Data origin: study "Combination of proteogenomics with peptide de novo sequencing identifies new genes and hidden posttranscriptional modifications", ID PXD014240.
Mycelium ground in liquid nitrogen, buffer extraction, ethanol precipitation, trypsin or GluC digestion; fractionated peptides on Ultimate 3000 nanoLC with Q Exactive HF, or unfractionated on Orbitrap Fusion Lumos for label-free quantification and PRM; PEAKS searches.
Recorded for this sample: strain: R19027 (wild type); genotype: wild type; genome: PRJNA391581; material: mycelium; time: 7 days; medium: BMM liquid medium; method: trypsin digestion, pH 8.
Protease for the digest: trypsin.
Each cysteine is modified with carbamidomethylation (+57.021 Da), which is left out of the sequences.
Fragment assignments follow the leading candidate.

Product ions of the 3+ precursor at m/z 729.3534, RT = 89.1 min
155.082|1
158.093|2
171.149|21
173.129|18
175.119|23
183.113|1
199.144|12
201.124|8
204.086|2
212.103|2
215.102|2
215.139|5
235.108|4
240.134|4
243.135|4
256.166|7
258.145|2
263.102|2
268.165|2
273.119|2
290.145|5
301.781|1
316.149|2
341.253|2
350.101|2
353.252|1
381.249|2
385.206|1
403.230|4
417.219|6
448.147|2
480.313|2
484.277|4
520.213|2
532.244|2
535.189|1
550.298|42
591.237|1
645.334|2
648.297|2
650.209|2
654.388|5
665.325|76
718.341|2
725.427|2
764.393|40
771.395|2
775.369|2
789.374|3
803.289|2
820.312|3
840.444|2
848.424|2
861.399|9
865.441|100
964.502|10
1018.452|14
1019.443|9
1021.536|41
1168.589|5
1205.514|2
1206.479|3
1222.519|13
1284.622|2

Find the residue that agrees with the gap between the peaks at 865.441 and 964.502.
The difference is 99.061, which corresponds to valine (V), residue mass 99.068.

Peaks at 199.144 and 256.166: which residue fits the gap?
Delta = 57.022; match: glycine (G) (residue mass 57.021).

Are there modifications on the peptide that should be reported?
Modified: yes (oxidation on M7).

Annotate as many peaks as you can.
y1-NH3 158.093
a2 171.149
internal-VT-CO 173.129
y1 175.119
internal-VT-H2O 183.113
b2 199.144
internal-VT 201.124
internal-VD 215.102
internal-DF-CO 235.108
internal-GVT-H2O 240.134
b3 256.166
internal-GVT 258.145
internal-DF 263.102
y2-NH3 273.119
y2 290.145
internal-LDS 316.149
internal-DSM[+15.9949] 350.101
internal-VGLD 385.206
y3 403.230
internal-M[+15.9949]AND 448.147
b5 484.277
y4 550.298
y5-NH3 648.297
y5 665.325
b7 718.341
y6 764.393
b8 789.374
y7-NH3 848.424
y7 865.441
y8 964.502
b10 1018.452
y9 1021.536
y10 1168.589
b12-NH3 1205.514

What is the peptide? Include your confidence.
#1 VVGLDSM[+15.9949]ANDFGVTVDFLDR (high, 99%)

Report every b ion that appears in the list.
b2, b3, b5, b7, b8 and b10.

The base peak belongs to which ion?
m/z 865.441 is y7: the last 7 residues (TVDFLDR), charge 1+.

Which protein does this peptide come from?
PCI domain-containing protein (SMACR_06143, A0A8S8ZEF2), residues 408 to 427.